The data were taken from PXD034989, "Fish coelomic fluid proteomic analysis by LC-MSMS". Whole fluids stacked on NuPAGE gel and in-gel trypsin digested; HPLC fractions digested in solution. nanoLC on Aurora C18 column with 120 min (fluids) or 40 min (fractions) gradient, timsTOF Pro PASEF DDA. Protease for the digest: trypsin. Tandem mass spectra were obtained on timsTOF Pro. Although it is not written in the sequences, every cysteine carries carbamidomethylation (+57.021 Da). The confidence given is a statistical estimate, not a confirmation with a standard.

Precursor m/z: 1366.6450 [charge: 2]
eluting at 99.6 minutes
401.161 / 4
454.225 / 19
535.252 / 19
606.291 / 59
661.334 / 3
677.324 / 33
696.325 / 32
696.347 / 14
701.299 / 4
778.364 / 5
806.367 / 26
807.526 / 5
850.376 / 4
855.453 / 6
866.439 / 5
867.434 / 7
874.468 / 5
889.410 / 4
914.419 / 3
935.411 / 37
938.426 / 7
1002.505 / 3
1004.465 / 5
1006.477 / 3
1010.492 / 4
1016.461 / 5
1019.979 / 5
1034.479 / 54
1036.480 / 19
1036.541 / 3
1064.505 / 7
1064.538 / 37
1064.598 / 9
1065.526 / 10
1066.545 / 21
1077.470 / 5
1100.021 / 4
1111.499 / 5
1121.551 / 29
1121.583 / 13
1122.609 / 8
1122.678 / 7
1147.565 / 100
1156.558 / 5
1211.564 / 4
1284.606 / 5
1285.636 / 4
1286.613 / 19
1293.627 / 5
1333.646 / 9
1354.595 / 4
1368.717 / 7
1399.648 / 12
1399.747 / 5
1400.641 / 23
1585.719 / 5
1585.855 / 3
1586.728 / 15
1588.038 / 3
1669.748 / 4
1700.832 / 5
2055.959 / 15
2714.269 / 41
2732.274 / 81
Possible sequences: {"[-17.0265]-QYFIAAEEVIWDYGPTGINQYSGK": 0.99}
Modified residues: cyclisation to pyroglutamate on the N-terminus
Chemical formula: C128H178N28O39
Share of listed intensity explained: 63%
Bonds covered: 14 of 23
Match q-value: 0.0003
Observed mass: 2731.275 Da
Stretches of unproven order: Q1-I4, P15-T16, G17-I18, N19-Q20, Y21-K24
Ions assigned: 454.225: y4 | 696.325: y6 | 866.439: y8 | 1064.538: y10 | 1121.551: y11 | 1284.606: y12 | 1399.648: y13 | 1585.719: y14 | 2055.959: y18 | 535.252: b4 | 606.291: b5 | 677.324: b6 | 806.367: b7 | 935.411: b8 | 1034.479: b9 | 1147.565: b10 | 1333.646: b11 | 1019.979: y18-NH3++ | 1016.461: b9-H2O | 1006.477: a9 | 2732.274: p